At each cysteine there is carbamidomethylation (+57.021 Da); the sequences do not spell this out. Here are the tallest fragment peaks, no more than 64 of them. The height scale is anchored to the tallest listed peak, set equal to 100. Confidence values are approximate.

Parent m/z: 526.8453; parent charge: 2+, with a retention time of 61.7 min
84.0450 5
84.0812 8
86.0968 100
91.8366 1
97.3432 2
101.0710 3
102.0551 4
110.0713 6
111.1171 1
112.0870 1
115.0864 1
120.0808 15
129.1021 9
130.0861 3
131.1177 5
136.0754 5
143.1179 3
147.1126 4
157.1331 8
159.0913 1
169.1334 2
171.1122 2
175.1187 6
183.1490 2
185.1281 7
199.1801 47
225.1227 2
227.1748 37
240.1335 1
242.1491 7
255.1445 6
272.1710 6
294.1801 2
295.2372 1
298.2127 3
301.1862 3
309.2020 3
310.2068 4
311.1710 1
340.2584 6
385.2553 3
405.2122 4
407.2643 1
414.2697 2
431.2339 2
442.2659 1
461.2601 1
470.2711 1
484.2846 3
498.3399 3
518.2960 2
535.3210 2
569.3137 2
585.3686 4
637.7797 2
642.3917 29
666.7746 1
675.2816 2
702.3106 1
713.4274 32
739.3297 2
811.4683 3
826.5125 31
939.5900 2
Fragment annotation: 86.0968: immonium L/I, 112.0870: immonium R-NH3, 157.1331: int LA-CO, 175.1187: y1+, 185.1281: int LA, 199.1801: a2+, 227.1748: b2+, 242.1491: int LAG, 255.1445: y2-NH3+, 272.1710: y2+, 298.2127: int LLA, 340.2584: b3+, 385.2553: y3+, 498.3399: y4+, 585.3686: y5+, 642.3917: y6+, 713.4274: y7+, 826.5125: y8+, 939.5900: y9+
Peptide matches:
  LLLAGSILPR, probability 99%
PTMs: none
Calculated monoisotopic mass: 1051.6754 Da
Explained intensity: 71%
Backbone bonds with an ion: 9 of 9
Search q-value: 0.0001
Neutral mass: 1051.676 Da
Order taken from the database: none

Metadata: Taxonomy: Moorella thermoacetica ATCC 39073. The sample: strain: ATCC 39073; material: spores; treatment: sporulation at 55 °C; medium: meat liver agar; extract: total spore protein extract. Digested with trypsin. Instrument = Exactive Plus; fragmentation = HCD.